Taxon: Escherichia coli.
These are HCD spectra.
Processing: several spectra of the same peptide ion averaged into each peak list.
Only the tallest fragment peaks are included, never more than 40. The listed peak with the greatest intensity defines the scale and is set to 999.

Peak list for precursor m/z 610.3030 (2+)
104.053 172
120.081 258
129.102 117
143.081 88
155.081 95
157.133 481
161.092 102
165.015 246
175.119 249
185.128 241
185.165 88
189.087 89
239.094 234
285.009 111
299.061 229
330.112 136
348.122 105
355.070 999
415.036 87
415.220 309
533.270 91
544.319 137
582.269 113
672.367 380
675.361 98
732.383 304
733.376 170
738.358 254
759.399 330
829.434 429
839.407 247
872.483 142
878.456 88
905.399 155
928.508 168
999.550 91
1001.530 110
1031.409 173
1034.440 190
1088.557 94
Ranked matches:
* MSELSPLTADR	0.99
Modifications: none
Residues whose order the peaks leave open: P6-D10
Fragment assignments:
y6: 672.367
y7: 759.399
y1: 175.119
M immonium: 104.053
y8: 872.483
b3-H2O: 330.112
y9: 1001.530
b3: 348.122
y10: 1088.557